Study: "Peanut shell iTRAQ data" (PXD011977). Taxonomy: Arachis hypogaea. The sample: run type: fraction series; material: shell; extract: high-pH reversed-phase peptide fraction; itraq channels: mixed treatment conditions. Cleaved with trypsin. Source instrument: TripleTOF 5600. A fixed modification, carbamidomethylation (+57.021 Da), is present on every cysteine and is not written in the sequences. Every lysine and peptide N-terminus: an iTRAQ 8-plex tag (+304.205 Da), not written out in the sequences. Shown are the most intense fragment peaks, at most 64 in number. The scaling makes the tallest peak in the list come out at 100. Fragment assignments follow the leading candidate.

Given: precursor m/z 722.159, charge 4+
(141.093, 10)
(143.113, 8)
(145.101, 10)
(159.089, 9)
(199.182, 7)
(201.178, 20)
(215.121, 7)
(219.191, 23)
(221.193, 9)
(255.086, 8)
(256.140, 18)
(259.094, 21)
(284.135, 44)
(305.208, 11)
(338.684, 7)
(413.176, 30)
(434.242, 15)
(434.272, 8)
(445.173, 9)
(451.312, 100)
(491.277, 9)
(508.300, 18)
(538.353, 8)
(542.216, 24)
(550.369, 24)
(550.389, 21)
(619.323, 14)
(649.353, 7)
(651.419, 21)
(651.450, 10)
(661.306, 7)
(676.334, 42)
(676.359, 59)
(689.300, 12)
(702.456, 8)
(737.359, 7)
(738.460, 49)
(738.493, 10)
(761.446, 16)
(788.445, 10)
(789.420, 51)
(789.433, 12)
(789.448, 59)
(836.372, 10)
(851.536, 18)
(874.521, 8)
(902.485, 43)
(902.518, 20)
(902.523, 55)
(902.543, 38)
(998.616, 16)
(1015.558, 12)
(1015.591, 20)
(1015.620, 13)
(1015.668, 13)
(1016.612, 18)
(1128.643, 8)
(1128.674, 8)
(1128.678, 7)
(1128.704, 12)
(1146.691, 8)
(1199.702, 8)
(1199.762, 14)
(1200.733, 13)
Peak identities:
m/z 451.31: y1
m/z 550.39: y2
m/z 738.46: y4
m/z 851.54: y5
m/z 998.62: y6
m/z 491.28: b2
m/z 619.32: b3
m/z 676.36: b4
m/z 789.45: b5
m/z 902.52: b6
m/z 1015.62: b7
m/z 1128.70: b8
m/z 1128.67: y7-NH3
m/z 761.45: a5
m/z 445.17: internal WEE
Proposed sequence: EGQGILLLAPWEEFFLSTVK (very high)
Formula: C123[13C]14H213N29[15N]2O36; Calculated monoisotopic mass: 2884.6200 Da; Intensity explained: 37%; Bonds covered: 12 of 19; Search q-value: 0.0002